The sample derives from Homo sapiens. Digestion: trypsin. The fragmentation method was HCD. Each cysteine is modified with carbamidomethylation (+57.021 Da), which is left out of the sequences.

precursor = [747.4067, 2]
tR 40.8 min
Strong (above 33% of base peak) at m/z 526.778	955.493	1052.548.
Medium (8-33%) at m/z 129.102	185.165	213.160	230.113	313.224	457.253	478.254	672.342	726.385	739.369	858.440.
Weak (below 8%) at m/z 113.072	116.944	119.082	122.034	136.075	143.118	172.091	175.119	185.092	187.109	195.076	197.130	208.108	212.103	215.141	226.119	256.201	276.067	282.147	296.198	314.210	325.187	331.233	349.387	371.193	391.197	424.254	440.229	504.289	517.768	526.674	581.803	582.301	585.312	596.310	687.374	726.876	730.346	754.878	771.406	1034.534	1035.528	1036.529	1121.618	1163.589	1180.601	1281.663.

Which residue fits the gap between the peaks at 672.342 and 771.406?
Delta = 99.064; match: valine (V) (residue mass 99.068).

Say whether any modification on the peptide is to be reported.
Negative.

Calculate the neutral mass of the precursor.
1492.799 Da, found by subtracting 1.00728 from the m/z and multiplying the difference by 2.

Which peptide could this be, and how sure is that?
VLTQPPSVSGAPGQR
Estimated confidence: almost certain
Also possible: none close

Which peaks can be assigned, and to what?
y1 (175.119); y4 (457.253); y6 (585.312); y7 (672.342); y8 (771.406); y9 (858.440); y10 (955.493); y10++ (478.254); y11 (1052.548); y11++ (526.778); y12 (1180.601); y13 (1281.663); b2 (213.160); b3 (314.210); y4-NH3 (440.229); y11-H2O (1034.534); y11-NH3 (1035.528); y11-H2O++ (517.768); y12-NH3 (1163.589); y12-H2O++ (581.803); y12-NH3++ (582.301); b3-H2O (296.198); b4-H2O (424.254); a2 (185.165); PS internal (185.092); SV internal (187.109); LT-H2O internal (197.130); TQ-H2O internal (212.103); LT internal (215.141); QP internal (226.119); TQ internal (230.113); PPS internal (282.147); PSVS internal (371.193); y11-NH3 isotope (1036.529)

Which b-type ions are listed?
b2 and b3.

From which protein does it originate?
Immunoglobulin lambda variable 1-40 (IGLV1-40, P01703), residues 22 to 36 (not unique: other genes encoding it, 1).

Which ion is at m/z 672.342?
What appears at m/z 672.342 is y7, namely the last 7 residues (SGAPGQR), charge 1+.